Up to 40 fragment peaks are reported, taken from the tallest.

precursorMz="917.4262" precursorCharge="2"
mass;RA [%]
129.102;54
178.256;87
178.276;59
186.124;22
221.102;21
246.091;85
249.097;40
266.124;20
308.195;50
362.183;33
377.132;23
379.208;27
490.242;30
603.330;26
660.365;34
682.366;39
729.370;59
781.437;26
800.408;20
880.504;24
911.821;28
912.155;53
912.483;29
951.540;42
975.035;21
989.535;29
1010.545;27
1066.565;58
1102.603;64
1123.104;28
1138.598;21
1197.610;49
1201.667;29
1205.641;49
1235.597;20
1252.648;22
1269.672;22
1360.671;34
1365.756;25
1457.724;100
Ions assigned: b2 at 246.091, b3 at 377.132, y5 at 682.366, y12^2 at 729.370, y6 at 781.437, y7 at 880.504, y8 at 951.540, y9 at 1066.565, y10 at 1197.610, y11 at 1360.671, y12 at 1457.724
Call: MNMPYMDAVVHEIQR [0.99]
Modifications: none
Error: +0.4 ppm
Matched intensity: 35%
Cleavages seen: 9 of 14
Taxon: Mus musculus
Observed mass: 1832.838 Da
Order taken from the database: M1-N2, H11-R15

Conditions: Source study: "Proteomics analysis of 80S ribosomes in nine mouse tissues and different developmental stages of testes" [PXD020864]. Sample: Mus musculus. Digestion enzyme: trypsin. The fragmentation method was HCD, and the measurements were made on Orbitrap Fusion Lumos.